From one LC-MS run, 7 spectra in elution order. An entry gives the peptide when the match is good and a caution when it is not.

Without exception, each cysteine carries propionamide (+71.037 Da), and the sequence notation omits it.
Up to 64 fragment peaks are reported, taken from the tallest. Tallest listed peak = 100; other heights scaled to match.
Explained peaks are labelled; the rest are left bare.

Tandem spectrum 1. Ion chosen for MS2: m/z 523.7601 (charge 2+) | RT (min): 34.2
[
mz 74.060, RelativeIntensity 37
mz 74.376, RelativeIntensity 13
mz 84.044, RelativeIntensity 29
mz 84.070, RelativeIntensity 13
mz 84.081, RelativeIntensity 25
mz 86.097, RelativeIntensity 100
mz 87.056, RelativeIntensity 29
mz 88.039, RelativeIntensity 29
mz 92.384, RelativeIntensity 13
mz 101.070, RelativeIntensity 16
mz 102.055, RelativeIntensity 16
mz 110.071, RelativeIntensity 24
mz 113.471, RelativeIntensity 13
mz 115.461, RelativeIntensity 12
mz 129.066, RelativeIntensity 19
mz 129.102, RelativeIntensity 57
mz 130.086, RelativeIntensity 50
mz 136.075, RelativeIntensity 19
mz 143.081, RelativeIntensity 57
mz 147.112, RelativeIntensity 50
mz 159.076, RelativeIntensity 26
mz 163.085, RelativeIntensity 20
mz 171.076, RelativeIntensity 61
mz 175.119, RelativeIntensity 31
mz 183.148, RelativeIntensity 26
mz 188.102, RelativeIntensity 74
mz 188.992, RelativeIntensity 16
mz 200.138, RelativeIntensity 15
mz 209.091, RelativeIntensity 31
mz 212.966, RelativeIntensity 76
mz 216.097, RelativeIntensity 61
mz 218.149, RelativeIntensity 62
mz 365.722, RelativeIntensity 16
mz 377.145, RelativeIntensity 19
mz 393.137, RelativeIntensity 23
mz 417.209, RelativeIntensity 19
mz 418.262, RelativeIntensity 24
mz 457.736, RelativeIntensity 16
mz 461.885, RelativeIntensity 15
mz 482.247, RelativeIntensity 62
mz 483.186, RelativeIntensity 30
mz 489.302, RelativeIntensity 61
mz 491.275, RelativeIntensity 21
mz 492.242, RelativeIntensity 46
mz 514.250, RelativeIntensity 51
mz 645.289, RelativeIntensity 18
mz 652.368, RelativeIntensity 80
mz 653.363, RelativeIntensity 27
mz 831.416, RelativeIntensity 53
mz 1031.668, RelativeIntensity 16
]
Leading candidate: none found

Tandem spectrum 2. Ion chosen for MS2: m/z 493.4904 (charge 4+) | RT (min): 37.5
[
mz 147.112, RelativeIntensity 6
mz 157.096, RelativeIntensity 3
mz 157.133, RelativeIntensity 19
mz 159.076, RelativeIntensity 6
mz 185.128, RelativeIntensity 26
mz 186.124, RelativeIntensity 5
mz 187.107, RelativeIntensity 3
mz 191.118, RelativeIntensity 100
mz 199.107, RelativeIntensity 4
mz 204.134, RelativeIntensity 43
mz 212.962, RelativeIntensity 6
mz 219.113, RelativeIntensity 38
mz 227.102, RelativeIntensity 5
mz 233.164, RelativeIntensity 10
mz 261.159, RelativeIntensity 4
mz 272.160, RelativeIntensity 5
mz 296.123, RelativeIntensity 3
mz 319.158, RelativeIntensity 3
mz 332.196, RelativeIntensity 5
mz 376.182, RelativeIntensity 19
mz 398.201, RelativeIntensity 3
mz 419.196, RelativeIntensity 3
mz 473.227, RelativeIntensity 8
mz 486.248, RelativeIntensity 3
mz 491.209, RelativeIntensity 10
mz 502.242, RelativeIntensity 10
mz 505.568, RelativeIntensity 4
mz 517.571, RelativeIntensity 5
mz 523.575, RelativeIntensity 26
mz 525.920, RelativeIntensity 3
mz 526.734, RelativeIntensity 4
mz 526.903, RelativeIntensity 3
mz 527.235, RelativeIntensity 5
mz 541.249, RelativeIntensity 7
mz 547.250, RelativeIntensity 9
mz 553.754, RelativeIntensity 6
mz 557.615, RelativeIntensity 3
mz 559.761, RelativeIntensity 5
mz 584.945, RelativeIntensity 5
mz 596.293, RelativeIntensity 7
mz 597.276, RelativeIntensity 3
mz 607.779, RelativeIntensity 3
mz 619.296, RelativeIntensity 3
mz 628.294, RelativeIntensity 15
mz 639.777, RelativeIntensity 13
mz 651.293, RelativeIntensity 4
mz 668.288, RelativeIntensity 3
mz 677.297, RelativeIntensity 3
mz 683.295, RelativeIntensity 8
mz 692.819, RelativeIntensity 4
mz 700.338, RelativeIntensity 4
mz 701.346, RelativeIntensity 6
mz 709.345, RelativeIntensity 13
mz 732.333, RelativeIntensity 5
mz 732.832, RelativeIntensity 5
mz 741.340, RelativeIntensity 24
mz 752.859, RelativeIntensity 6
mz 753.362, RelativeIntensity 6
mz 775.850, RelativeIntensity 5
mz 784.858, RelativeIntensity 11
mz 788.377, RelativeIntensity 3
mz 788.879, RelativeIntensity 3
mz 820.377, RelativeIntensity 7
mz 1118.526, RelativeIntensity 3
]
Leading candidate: unknown

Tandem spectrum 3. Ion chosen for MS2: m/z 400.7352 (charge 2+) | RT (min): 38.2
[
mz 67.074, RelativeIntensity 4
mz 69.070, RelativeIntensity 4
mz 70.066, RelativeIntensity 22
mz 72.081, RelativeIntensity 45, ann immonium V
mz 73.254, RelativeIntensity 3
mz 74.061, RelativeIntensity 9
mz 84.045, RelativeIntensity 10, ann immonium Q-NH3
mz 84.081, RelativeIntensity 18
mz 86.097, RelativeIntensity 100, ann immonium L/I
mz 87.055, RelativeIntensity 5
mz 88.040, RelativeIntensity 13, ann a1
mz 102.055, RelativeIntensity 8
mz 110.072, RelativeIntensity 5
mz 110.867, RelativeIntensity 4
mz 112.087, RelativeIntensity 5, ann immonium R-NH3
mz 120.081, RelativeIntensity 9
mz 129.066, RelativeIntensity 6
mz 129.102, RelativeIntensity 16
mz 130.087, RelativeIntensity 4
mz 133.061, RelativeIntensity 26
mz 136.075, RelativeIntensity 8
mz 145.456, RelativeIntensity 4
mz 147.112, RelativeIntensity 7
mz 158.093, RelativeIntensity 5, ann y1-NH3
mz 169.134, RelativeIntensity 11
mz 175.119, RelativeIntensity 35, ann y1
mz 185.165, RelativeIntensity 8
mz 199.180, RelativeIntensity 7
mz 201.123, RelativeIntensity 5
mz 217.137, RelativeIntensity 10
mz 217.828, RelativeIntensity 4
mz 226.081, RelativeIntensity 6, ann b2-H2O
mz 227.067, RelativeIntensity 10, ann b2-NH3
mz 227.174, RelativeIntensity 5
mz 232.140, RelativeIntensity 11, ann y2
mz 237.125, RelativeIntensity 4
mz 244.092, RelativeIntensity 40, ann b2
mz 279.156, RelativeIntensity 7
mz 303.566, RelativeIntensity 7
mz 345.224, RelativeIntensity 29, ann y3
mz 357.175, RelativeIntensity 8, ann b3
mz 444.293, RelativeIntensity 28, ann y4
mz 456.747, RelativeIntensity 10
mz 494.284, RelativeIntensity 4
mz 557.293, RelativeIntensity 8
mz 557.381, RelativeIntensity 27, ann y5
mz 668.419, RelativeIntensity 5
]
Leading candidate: DQLVLGR
How sure: high
Competing matches: none in contention
Monoisotopic mass: 799.4552 Da
Bond coverage: 5 of 6
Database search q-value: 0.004

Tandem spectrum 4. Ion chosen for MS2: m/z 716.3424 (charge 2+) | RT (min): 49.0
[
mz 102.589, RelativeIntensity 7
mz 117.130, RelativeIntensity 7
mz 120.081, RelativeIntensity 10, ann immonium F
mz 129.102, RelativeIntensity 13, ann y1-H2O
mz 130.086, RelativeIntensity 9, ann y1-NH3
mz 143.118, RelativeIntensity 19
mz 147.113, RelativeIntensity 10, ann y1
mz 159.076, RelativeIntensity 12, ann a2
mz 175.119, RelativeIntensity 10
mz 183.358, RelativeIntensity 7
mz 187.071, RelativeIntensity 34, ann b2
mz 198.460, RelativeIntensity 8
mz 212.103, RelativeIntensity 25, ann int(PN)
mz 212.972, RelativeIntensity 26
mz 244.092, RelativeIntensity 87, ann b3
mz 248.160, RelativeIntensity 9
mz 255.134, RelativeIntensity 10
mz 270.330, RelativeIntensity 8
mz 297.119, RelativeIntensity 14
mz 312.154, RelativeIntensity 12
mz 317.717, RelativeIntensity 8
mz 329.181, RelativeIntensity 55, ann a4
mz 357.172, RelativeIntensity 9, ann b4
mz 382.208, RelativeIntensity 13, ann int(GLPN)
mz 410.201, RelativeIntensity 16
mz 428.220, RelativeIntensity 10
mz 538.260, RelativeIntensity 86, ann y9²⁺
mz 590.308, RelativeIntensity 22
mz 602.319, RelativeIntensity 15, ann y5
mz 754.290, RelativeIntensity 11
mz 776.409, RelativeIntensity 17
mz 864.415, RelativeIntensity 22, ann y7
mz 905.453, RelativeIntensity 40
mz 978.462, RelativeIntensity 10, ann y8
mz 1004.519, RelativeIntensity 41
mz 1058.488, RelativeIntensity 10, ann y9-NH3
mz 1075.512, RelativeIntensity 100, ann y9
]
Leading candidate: GEGLPNFDNNNIK
How sure: high
Competing matches: none in contention
Monoisotopic mass: 1430.6790 Da
Bond coverage: 7 of 12
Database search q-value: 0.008
Protein: DnaJ homolog subfamily B member 11 (DNAJB11, Q3ZBA6)

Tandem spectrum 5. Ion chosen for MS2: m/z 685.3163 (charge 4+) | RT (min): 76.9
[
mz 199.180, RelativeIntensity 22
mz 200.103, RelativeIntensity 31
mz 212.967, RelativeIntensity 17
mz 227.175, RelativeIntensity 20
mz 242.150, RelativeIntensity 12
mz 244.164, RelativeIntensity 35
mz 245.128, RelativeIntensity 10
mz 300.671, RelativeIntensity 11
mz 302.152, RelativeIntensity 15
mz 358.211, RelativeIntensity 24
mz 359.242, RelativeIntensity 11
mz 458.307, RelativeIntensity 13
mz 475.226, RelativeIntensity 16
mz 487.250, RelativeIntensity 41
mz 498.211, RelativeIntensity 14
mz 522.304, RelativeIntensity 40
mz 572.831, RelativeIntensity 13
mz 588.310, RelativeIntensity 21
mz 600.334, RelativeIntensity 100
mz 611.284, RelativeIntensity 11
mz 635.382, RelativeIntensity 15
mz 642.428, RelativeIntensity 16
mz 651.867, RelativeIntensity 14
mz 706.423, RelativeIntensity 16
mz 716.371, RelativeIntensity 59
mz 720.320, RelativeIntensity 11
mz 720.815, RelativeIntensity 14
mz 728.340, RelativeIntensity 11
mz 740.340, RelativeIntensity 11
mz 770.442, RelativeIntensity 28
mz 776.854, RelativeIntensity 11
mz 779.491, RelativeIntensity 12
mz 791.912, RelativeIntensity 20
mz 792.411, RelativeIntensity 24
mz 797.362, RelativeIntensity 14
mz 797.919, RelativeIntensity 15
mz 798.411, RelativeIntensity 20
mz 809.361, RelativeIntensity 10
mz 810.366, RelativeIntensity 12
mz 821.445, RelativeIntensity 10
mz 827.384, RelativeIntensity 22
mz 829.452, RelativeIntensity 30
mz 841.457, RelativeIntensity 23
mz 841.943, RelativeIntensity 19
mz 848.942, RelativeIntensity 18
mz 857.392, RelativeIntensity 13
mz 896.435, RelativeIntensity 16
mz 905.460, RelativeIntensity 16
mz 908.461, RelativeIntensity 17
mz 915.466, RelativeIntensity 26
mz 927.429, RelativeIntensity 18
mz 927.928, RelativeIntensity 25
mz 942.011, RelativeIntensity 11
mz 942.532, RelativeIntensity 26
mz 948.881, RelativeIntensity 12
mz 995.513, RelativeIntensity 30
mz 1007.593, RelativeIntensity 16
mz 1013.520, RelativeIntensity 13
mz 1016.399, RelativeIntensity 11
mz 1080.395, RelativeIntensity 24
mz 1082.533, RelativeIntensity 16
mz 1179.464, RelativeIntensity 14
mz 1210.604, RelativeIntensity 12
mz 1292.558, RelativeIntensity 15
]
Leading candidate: no peptide assigned
Seems to contain ions of: VSPETVDSVVVGNVM[Oxidation]QSSSDAIYLAR, charge 4, m/z 685.59; its peaks: y3 359.242, y4 522.304, y6 706.423, y9 995.513, b10 1013.520, y11 1210.604

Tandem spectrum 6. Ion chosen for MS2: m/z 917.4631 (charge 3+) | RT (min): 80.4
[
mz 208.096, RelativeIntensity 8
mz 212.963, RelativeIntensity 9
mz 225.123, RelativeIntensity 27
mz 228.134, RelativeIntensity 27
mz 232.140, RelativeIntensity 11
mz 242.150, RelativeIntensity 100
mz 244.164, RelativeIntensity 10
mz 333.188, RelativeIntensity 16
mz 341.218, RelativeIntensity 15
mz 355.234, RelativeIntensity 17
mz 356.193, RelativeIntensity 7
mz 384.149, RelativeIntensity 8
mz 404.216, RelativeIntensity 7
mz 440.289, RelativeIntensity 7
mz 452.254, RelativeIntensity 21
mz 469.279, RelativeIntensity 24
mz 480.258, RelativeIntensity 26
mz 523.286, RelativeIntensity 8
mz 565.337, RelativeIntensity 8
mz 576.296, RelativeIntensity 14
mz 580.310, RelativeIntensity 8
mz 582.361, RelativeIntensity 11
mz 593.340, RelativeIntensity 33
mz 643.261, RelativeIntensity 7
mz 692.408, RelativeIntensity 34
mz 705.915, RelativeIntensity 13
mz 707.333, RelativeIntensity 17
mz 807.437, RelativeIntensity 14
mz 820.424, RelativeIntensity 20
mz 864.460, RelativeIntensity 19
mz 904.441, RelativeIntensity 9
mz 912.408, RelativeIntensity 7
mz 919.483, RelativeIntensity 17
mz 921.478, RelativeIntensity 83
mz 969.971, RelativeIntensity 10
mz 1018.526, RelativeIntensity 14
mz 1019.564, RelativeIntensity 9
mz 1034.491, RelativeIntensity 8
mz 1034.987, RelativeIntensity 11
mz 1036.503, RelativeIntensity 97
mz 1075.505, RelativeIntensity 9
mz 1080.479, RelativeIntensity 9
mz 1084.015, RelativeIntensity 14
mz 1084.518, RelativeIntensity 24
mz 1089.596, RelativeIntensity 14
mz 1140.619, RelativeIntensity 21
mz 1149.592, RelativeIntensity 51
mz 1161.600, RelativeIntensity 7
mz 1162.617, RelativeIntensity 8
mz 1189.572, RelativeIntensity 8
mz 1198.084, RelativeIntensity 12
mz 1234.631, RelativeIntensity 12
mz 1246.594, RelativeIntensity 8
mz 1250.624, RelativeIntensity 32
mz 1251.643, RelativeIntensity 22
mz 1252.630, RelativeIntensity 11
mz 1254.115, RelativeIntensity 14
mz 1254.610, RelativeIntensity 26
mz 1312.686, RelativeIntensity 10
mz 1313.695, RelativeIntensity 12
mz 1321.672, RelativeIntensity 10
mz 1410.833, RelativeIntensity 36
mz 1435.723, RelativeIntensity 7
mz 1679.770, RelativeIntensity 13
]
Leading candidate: not identified
Seems to contain ions of: LQLNIVEMKDENATLDGGDVLFTGR, charge 3, m/z 916.79; its peaks: y2 232.140, b2 242.150, y3 333.188, b3 355.234, b4 469.279, y4 480.258, b5 582.361, y5 593.340, y6 692.408, y7 807.437, y8 864.460, y9 921.478, y10 1036.503, y11 1149.592, y13 1321.672, y14 1435.723

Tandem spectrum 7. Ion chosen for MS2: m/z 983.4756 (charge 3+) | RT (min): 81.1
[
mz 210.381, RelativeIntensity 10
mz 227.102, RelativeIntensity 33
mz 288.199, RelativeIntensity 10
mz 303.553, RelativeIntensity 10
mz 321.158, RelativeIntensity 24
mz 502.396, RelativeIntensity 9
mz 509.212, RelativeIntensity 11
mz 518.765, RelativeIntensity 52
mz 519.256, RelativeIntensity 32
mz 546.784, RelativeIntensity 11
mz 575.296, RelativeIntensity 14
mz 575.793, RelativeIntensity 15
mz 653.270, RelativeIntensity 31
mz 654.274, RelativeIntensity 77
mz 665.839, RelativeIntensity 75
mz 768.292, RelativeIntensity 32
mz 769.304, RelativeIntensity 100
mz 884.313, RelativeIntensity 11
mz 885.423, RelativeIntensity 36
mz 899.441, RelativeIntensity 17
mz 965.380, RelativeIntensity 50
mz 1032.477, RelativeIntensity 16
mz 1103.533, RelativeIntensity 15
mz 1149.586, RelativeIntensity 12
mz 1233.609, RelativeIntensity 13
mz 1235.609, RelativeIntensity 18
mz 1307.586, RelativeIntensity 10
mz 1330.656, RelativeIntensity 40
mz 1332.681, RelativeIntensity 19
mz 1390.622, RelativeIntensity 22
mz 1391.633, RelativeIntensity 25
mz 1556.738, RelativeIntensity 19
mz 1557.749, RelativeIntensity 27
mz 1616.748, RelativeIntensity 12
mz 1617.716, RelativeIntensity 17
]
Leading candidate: no confident match

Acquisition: The sample was prepared from Bos taurus. Sample conditions: strain: German Holstein; material: kidney cortex and medulla; medium: total mixed ration, 15% crude protein. Proteins were digested with trypsin. The mass spectrometer used for acquisition was Q Exactive HF.